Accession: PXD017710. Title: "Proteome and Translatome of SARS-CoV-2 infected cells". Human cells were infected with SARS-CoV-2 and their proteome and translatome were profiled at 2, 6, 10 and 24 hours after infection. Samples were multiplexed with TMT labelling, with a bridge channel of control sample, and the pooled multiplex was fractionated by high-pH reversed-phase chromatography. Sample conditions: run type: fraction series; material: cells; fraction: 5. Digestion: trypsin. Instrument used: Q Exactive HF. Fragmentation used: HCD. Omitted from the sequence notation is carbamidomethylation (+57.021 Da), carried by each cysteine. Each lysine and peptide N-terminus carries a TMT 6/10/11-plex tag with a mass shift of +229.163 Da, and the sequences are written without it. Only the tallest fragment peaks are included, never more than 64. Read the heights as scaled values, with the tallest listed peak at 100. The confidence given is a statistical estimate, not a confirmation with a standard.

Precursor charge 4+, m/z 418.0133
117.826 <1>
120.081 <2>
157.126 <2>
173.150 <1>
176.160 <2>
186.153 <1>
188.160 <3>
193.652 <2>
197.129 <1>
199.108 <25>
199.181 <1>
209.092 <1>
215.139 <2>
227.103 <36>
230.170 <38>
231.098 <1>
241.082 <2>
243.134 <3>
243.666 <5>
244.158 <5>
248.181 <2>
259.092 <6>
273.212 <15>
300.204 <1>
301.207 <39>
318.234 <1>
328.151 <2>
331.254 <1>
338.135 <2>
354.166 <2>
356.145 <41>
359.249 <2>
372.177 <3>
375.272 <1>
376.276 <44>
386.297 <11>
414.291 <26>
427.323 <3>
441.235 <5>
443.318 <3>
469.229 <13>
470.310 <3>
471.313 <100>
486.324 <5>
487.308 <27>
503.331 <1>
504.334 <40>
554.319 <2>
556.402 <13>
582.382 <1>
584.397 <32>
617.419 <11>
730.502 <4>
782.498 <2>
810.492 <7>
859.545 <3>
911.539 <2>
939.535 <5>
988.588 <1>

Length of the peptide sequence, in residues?
Peptide length = 11 residues.

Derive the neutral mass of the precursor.
Evaluating 4 × (m/z − 1.00728) gives 1668.024 Da.

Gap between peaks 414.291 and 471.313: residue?
They sit 57.022 apart, and that matches glycine (G) (residue mass 57.021).

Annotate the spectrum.
m/z 376.28: y1 +K
m/z 504.33: y2 +Q
m/z 617.42: y3 +I
m/z 730.50: y4 +L
m/z 859.55: y5 +E
m/z 988.59: y6 +E
m/z 301.21: b1 +A
m/z 414.29: b2 +I
m/z 471.31: b3 +G
m/z 584.40: b4 +L
m/z 810.49: b6 +PE
m/z 939.54: b7 +E
m/z 359.25: y1-NH3
m/z 486.32: y2-H2O
m/z 487.31: y2-NH3
m/z 244.16: y2-NH3^2+
m/z 273.21: a1
m/z 386.30: a2
m/z 443.32: a3
m/z 556.40: a4
m/z 782.50: a6
m/z 911.54: a7
m/z 199.11: internal-PE-CO
m/z 209.09: internal-PE-H2O
m/z 215.14: internal-EL-CO
m/z 227.10: internal-PE
m/z 231.10: internal-EE-CO
m/z 241.08: internal-EE-H2O
m/z 243.13: internal-EL
m/z 259.09: internal-EE
m/z 338.14: internal-PEE-H2O
m/z 354.17: internal-EEL-H2O
m/z 356.15: internal-PEE
m/z 372.18: internal-EEL
m/z 469.23: internal-LPEE
m/z 230.17: cleaved tag

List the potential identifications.
AIGLPEELIQK
Assignment confidence: confident, 99%

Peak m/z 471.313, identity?
The annotation at m/z 471.313 is b3, which stands for the first 3 residues (AIG), charge 1+.

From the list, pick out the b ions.
b1, b2, b3, b4, b6 and b7.